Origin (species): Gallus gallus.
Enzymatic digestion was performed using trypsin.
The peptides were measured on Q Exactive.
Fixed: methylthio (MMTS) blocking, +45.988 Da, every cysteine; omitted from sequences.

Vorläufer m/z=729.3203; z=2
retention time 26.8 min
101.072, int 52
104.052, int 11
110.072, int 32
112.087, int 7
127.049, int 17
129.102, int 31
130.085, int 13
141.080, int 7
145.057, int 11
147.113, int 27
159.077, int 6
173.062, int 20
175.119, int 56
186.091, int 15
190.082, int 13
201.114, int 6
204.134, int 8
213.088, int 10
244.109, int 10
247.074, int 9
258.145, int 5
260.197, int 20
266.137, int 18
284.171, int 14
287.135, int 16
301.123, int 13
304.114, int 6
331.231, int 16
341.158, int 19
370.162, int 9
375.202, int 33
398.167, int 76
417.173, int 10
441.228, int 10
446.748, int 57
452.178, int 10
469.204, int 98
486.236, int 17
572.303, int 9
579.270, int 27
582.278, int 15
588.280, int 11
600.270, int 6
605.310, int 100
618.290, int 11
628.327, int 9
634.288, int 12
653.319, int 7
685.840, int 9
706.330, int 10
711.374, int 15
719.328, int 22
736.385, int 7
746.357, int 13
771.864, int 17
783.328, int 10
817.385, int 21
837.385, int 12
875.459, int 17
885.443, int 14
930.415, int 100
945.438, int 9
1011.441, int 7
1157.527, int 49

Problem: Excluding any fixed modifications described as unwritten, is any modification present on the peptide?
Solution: Nope.

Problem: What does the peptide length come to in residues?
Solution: Its length is 13 residues.

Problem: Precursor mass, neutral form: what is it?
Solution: 1456.626 Da, where the mass equals 2 times (m/z − 1.00728).

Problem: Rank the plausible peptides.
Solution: GDQPDQAQDQPMK (confidence 99%)

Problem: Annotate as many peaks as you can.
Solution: 101.072 = Imm-Q; 104.052 = Imm-M; 129.102 = y1-H2O+; 130.085 = y1-NH3+; 147.113 = y1+; 375.202 = y3+; 398.167 = b4+; 469.204 = internal QPDQ; 486.236 = y4-NH3+; 579.270 = y10++; 600.270 = y5-H2O+; 618.290 = y5+; 634.288 = y11-H2O++; 746.357 = y6+; 817.385 = y7+; 945.438 = y8+; 1157.527 = y10+

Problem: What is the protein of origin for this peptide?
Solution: Glycylpeptide N-tetradecanoyltransferase (NMT1, A0A1L1RKT0), residues 67 to 79.

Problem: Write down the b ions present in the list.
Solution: b4.

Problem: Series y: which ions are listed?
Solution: y1, y3, y5, y6, y7, y8 and y10.

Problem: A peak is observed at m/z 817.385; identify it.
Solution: Peak at m/z 817.385, assigned y7+: the last 7 residues (AQDQPMK), charge 1+.